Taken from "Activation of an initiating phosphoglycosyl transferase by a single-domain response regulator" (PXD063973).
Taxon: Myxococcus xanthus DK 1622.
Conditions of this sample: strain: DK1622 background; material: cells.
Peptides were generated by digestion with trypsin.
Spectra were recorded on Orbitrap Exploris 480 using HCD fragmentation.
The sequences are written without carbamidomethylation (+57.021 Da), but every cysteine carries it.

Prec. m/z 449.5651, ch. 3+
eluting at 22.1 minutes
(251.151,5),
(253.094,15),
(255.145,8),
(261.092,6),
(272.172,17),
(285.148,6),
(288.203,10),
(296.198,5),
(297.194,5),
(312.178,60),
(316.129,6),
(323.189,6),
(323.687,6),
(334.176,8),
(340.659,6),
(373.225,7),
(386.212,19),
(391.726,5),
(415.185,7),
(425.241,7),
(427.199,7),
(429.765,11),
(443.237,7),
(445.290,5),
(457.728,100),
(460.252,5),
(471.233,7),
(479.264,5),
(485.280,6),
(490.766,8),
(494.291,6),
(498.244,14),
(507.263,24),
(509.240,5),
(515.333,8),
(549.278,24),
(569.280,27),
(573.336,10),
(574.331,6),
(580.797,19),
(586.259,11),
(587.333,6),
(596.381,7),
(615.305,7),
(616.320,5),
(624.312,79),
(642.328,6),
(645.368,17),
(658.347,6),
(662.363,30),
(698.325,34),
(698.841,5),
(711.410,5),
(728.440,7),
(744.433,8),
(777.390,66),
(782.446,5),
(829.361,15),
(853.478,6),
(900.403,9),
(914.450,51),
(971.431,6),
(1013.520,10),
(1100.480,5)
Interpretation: VSFVHDLYNPR 0.99
Modifications: none
Monoisotopic mass: 1345.6779 Da
Explained intensity: 52%
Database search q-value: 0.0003
From protein: DUF4139 domain-containing protein (MXAN_0657, Q1DEJ8)
Specificity: one end was not made by the enzyme
Peak assignments:
(251.151,5) [n/a],
(253.094,15) [internal HD],
(255.145,8) [y2-NH3],
(261.092,6) [n/a],
(272.172,17) [y2],
(285.148,6) [n/a],
(288.203,10) [n/a],
(296.198,5) [n/a],
(297.194,5) [n/a],
(312.178,60) [n/a],
(316.129,6) [n/a],
(323.189,6) [n/a],
(323.687,6) [n/a],
(334.176,8) [b3],
(340.659,6) [n/a],
(373.225,7) [n/a],
(386.212,19) [y3],
(391.726,5) [n/a],
(415.185,7) [n/a],
(425.241,7) [n/a],
(427.199,7) [n/a],
(429.765,11) [n/a],
(443.237,7) [n/a],
(445.290,5) [n/a],
(457.728,100) [y7++],
(460.252,5) [n/a],
(471.233,7) [internal SFVH],
(479.264,5) [n/a],
(485.280,6) [n/a],
(490.766,8) [n/a],
(494.291,6) [n/a],
(498.244,14) [n/a],
(507.263,24) [y8++],
(509.240,5) [n/a],
(515.333,8) [n/a],
(549.278,24) [y4],
(569.280,27) [n/a],
(573.336,10) [n/a],
(574.331,6) [n/a],
(580.797,19) [y9++],
(586.259,11) [n/a],
(587.333,6) [n/a],
(596.381,7) [n/a],
(615.305,7) [y10-H2O++],
(616.320,5) [n/a],
(624.312,79) [y10++],
(642.328,6) [n/a],
(645.368,17) [n/a],
(658.347,6) [n/a],
(662.363,30) [y5],
(698.325,34) [n/a],
(698.841,5) [n/a],
(711.410,5) [n/a],
(728.440,7) [n/a],
(744.433,8) [n/a],
(777.390,66) [y6],
(782.446,5) [n/a],
(829.361,15) [n/a],
(853.478,6) [n/a],
(900.403,9) [n/a],
(914.450,51) [y7],
(971.431,6) [n/a],
(1013.520,10) [y8],
(1100.480,5) [n/a]